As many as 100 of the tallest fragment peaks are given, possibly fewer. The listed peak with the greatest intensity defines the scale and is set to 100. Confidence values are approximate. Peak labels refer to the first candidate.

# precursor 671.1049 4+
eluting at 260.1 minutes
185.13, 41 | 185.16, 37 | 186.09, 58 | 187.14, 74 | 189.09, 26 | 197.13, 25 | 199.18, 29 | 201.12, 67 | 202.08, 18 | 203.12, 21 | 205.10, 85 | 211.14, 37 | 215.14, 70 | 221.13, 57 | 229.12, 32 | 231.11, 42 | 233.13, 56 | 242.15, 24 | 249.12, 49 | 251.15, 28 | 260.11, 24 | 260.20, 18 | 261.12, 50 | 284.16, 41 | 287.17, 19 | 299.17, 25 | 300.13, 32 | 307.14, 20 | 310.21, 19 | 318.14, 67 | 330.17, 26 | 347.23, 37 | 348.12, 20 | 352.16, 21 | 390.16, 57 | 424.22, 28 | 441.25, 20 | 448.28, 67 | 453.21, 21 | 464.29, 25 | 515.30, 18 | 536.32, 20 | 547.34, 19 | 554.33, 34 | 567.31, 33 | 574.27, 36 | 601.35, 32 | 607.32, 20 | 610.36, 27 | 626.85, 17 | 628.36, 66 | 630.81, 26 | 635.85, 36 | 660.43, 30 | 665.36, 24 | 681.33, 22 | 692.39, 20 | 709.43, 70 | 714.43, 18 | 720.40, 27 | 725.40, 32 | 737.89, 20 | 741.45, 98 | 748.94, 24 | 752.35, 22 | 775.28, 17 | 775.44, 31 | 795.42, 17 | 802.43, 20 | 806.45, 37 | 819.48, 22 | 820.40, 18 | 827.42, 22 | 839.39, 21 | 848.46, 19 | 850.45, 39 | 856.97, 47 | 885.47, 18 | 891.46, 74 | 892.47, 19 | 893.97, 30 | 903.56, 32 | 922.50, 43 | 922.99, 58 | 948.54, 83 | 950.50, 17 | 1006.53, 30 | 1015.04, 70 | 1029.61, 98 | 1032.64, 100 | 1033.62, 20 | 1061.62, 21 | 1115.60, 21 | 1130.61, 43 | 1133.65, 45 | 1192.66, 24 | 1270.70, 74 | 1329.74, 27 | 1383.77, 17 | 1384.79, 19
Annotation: 205.10 b2, 260.20 y2, 299.17 internal-IGQ, 330.17 internal-TDL, 347.23 y3, 348.12 internal-MTD, 352.16 b3, 448.28 y4, 453.21 b4, 547.34 y5, 626.85 y11-H2O^2, 635.85 y11^2, 660.43 y6, 692.39 y12^2, 748.94 y13^2, 775.44 y7, 806.45 y14^2, 820.40 b8-H2O, 848.46 y15-NH3^2, 856.97 y15^2, 903.56 y8, 922.50 y16^2, 1006.53 y18-NH3^2, 1015.04 y18^2, 1133.65 y10, 1270.70 y11, 1383.77 y12
Plausible peptides:
1. GFFTSIGQMTDLIHTEKDLVTSLK: 99%
Mods: none; Calculated mass: 2680.3782 Da; Precursor neutral mass: 2680.390 Da; Order not fixed by the main ion series: G1-F2, S5-I6, G7-Q8, T15-E16, L23-K24

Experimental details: This sample is of Homo sapiens origin. Sample conditions: material: eutopic endometrial stromal cells; method: SILAC spike-in standard, Q Exactive LC-MS/MS. Fragmentation method: HCD.